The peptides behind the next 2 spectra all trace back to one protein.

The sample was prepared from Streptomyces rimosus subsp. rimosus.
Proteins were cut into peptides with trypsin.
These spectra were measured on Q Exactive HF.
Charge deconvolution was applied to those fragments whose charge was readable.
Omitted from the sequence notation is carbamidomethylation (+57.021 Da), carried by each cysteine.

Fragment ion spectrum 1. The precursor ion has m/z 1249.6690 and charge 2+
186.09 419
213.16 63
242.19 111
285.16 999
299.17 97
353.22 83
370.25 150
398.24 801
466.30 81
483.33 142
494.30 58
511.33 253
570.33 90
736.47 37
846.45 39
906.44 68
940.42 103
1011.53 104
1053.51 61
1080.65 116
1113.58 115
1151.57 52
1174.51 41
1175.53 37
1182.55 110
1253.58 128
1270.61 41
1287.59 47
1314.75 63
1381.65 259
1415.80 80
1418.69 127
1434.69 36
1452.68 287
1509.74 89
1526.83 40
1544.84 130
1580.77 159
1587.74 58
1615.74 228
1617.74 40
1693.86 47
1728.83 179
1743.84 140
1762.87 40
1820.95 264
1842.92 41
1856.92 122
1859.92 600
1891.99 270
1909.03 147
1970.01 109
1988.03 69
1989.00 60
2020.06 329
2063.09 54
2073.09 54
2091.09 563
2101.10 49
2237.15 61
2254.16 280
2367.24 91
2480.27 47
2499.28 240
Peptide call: GQVIIKPGSVTPHTEFEAQAYIL
ID confidence: 99%
Ion assignments: y12 at 1418.69; y16 at 1762.87; y17 at 1859.92; y18 at 1988.03; y19 at 2101.10; b2 at 186.09; b3 at 285.16; b4 at 398.24; b5 at 511.33; b7 at 736.47; b11 at 1080.65; b13 at 1314.75; b14 at 1415.80; b15 at 1544.84; b16++ at 846.45; b17 at 1820.95; b18 at 1891.99; b19 at 2020.06; b20 at 2091.09; b21 at 2254.16; b22 at 2367.24; y18-H2O at 1970.01; b5-NH3 at 494.30; b15-H2O at 1526.83; b20-H2O at 2073.09; a4 at 370.25; a5 at 483.33; a20 at 2063.09; internal VI at 213.16; internal IK at 242.19

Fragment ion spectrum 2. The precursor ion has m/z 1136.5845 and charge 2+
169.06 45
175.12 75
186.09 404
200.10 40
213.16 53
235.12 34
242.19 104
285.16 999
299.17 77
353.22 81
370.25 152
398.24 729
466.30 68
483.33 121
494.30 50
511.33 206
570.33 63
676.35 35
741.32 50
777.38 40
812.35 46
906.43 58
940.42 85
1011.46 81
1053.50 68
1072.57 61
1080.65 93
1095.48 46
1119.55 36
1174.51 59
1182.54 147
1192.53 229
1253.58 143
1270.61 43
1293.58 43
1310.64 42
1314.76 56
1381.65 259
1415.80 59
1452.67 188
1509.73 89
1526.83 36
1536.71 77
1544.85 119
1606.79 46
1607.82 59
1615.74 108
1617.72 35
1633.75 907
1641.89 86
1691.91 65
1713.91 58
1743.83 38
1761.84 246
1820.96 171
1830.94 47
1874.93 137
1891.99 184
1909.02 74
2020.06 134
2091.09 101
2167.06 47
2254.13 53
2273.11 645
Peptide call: GQVIIKPGSVTPHTEFEAQAY
ID confidence: 99%
Ion assignments: y9 at 1095.48; y10 at 1192.53; y11 at 1293.58; y14 at 1536.71; y15 at 1633.75; y16 at 1761.84; y17 at 1874.93; b2 at 186.09; b3 at 285.16; b4 at 398.24; b5 at 511.33; b11 at 1080.65; b13 at 1314.76; b14 at 1415.80; b15 at 1544.85; b16 at 1691.91; b17 at 1820.96; b18 at 1891.99; b19 at 2020.06; b20 at 2091.09; y8-H2O at 940.42; y10-H2O at 1174.51; y15-H2O at 1615.74; y16-H2O at 1743.83; b2-NH3 at 169.06; b5-NH3 at 494.30; b15-H2O at 1526.83; a4 at 370.25; a5 at 483.33; internal AQ at 200.10; internal VI at 213.16; internal PH at 235.12; internal IK at 242.19; internal PHTEFE at 741.32

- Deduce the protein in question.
  Elongation factor Tu (tuf2, A0ABY3Z539).

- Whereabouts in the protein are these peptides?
  GQVIIKPGSVTPHTEFEAQAY (293-313), GQVIIKPGSVTPHTEFEAQAYIL (293-315).

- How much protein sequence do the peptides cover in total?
  6% coverage, from 23 of 397 residues.